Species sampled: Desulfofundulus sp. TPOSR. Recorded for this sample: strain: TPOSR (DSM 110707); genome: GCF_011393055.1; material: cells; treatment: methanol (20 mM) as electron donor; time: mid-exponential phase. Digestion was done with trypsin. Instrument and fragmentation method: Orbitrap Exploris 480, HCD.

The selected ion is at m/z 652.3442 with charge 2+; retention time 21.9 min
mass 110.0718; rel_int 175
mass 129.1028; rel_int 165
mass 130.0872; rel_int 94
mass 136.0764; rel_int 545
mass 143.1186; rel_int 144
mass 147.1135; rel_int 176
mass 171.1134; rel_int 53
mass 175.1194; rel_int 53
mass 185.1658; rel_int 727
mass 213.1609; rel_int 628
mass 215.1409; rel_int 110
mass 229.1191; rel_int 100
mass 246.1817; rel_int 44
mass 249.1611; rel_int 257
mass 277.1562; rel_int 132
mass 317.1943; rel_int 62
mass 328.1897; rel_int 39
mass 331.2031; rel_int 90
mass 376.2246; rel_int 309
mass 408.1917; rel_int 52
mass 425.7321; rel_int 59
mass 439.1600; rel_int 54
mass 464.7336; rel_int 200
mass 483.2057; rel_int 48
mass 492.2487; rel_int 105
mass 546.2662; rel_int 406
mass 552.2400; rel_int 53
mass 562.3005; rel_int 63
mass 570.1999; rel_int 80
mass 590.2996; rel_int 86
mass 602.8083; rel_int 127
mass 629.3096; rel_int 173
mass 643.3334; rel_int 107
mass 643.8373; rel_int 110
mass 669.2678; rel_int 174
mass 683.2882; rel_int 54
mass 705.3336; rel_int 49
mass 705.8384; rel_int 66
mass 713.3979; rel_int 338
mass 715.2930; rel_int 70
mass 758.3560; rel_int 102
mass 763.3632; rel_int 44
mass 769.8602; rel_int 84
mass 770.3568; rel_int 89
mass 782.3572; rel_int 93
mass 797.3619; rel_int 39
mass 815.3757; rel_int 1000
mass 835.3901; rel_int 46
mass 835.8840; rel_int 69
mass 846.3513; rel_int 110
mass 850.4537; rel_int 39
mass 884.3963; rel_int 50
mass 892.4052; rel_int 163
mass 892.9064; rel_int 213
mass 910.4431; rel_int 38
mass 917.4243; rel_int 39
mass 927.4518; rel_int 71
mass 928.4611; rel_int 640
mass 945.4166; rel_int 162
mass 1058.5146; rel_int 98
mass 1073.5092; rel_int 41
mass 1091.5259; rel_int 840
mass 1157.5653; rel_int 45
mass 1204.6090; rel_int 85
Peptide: VLYLGEHDMVK
Assignment confidence: 0.99
Modified residues: none
Calculated mass: 1302.6642 Da
Mass error: +7.4 ppm
Cleavages seen: 9 of 10
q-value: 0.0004
Specificity: one end was not made by the enzyme
Residues the ladder does not order: D8-M9
Peak labels: 110.07: immonium H; 129.10: y1-H2O; 130.09: y1-NH3; 136.08: immonium Y; 143.12: int LG-CO; 147.11: y1; 171.11: int LG; 185.17: a2; 213.16: b2; 246.18: y2; 249.16: int LY-CO; 277.16: int LY; 376.22: b3; 408.19: y7^2+; 439.16: int GEHD; 464.73: y8^2+; 483.21: int HDMV; 492.25: y4; 546.27: y9^2+; 602.81: y10^2+; 629.31: y5; 643.33: p-H2O^2+; 643.84: p-H2O^2+ 13C; 758.36: y6; 797.36: y7-H2O; 815.38: y7; 910.44: y8-H2O; 928.46: y8; 1073.51: y9-H2O; 1091.53: y9; 1157.57: b10; 1204.61: y10